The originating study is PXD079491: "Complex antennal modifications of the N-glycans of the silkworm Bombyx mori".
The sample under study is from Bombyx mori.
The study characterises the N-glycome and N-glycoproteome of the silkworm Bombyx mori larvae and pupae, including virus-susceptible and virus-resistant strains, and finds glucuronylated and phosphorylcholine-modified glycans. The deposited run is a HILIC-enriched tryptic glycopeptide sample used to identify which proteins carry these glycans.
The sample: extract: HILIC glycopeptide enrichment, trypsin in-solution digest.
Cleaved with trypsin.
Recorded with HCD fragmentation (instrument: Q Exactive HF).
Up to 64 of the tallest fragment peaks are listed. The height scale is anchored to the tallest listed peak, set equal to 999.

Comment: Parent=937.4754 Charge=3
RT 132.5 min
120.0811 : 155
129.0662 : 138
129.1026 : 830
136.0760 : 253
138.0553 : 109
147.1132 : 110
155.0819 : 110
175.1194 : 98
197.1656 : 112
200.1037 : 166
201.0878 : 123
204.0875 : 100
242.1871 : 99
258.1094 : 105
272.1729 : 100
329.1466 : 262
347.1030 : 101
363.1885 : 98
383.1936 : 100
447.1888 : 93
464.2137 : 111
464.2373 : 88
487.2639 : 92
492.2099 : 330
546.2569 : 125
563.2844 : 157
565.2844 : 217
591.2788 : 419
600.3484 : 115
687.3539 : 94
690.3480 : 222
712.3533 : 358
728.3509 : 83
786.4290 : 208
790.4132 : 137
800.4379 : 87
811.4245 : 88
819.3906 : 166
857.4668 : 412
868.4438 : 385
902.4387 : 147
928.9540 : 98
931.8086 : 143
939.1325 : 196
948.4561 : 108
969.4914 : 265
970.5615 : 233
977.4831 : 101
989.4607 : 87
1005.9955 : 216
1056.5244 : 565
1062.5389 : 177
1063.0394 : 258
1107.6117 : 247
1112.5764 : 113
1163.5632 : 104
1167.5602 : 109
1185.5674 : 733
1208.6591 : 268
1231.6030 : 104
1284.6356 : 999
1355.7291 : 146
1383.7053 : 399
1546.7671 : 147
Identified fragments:
y1 +R 175.12
y2 +P 272.17
y4 +NT 487.26
y5 +I 600.35
y6 +W 786.43
y9 +HLA 1107.61
y10 +T 1208.66
y11 +F 1355.73
y13++ +SH 790.41
y18++ 1006.00
y19++ +L 1062.54
b2 +KI 242.19
b6 687.35
b7 +L 800.44
b8 +G 857.47
b12 1231.60
b14++ +SH 728.35
b18++ 977.48
p-NH3+++ 931.81
GC(cam)E internal 347.10
imm F 120.08
y19++ isotope 1063.04
Putative peptide: KIGC(cam)EVLGASTDSHFTHLAWINTPR
Confidence: 99%
Chemical formula: C124H192N36O37S | Protein: thioredoxin-dependent peroxiredoxin (692638, A0A8R2G729)
Apparently also in the isolation window: AGAEYVVESTGVFTTTDK (2+), giving b2 129.07, y1 147.11, b3 200.10, b4 329.15, y3 363.19, y4 464.24, b5 492.21, y5 565.28, b6 591.28, b7 690.35, y6 712.35, y7 811.42, b8 819.39, y8 868.44, y9 969.49, y10 1056.52, b12 1163.56, y11 1185.57, y12 1284.64, y13 1383.71, y14 1546.77